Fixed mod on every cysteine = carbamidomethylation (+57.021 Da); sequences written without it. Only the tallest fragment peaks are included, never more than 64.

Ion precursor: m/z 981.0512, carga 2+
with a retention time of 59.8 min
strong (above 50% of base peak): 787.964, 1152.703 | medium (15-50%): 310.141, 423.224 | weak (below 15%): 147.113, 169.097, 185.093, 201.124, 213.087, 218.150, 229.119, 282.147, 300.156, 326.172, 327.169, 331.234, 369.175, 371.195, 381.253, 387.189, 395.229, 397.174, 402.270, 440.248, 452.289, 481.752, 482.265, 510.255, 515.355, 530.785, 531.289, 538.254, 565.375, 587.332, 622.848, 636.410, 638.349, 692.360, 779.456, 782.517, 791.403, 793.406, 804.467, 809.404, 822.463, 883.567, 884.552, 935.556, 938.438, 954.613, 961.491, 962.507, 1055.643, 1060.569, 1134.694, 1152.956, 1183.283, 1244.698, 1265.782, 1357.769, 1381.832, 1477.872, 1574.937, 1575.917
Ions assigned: 147.11 [y1]; 169.10 [int(PA)]; 185.09 [int(SP)]; 201.12 [a2]; 213.09 [int(PD)]; 218.15 [y2]; 229.12 [b2]; 282.15 [b3-H2O]; 300.16 [b3]; 310.14 [int(PPD)]; 326.17 [int(PDL)]; 331.23 [y3]; 369.18 [b4-H2O]; 371.20 [int(PTAT)]; 381.25 [int(PAVL)]; 387.19 [b4]; 397.17 [int(SPPD)]; 402.27 [y4]; 423.22 [int(PPDL)]; 452.29 [int(PAVLA)]; 515.36 [y5]; 565.38 [int(PAVLAL)]; 779.46 [y16-NH3++]; 782.52 [y8]; 787.96 [y16++]; 791.40 [b8-H2O]; 809.40 [b8]; 822.46 [y17-H2O++]; 883.57 [y9]; 954.61 [y10]; 1055.64 [y11]; 1134.69 [y12-H2O]; 1152.70 [y12]; 1265.78 [y13]; 1477.87 [y15]; 1574.94 [y16]
Putative peptide: DLASPPDLPTATPAVLALAK (confident, 99%)
Mods: none | Formula: C89H149N21O28 | Theoretical neutral mass: 1960.0881 Da | Error: -0.1 ppm | Bond coverage: 15 of 19 | Protein's organism: Gibberella zeae | Measured neutral mass: 1960.088 Da | Order not shown by the fragments: D1-L2, P6-D7, P13-V15

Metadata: Organism: Fusarium graminearum. The study characterises heat shock-induced stress granule-like structures in the wheat pathogen Fusarium graminearum, using purification followed by RNA-seq and proteomics. Proteins in the stress granule-enriched fraction were compared with whole-cell lysate under heat shock to find putative stress granule components, such as the mRNA export factor FgYra1. Protease used: trypsin. Source instrument: Q Exactive.